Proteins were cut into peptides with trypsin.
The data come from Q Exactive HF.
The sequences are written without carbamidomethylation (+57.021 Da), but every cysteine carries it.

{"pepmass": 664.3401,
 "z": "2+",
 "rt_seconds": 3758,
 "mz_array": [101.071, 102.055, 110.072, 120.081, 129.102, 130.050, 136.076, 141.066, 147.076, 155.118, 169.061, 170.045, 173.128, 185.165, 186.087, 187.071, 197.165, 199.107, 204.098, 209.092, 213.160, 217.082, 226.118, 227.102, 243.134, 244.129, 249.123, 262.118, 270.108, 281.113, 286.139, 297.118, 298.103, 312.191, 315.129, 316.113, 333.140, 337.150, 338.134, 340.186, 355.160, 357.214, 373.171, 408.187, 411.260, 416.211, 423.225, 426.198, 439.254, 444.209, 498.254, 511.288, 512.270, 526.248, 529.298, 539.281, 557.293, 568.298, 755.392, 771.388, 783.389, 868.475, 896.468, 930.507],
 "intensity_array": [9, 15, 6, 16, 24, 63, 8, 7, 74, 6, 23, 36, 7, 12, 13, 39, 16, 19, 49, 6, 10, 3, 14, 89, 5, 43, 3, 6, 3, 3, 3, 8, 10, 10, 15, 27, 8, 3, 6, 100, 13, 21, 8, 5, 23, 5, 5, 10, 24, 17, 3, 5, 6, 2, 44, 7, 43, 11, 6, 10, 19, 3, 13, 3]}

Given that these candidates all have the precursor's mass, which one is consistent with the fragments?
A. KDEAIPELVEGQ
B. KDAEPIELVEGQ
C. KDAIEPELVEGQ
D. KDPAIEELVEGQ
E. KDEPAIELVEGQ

Option: A; peptide: KDEAIPELVEGQ. Counting the matched b and y ions gives 10 for A, 7 for B, 8 for C, 6 for D and 7 for E.

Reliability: confident
Ion assignments: 340.186 (int(IPE)), 227.102 (b2-NH3), 147.076 (y1), 130.050 (y1-NH3), 204.098 (y2), 529.298 (a5), 557.293 (b5), 244.129 (b2), 187.071 (y2-NH3), 316.113 (y3-NH3), 439.254 (int(PELV)), 783.389 (b7), 444.209 (b4), 102.055 (Imm-E), 315.129 (y3-H2O), 226.118 (b2-H2O), 186.087 (y2-H2O), 355.160 (b3-H2O), 896.468 (b8), 185.165 (int(LV-CO)), 568.298 (int(PELVE)), 771.388 (y7), 426.198 (b4-H2O), 213.160 (int(LV)), 101.071 (Imm-Q), 333.140 (y3), 373.171 (b3), 539.281 (b5-H2O), 755.392 (a7), 243.134 (int(EL)), 416.211 (a4), 286.139 (int(VEG)), 868.475 (a8)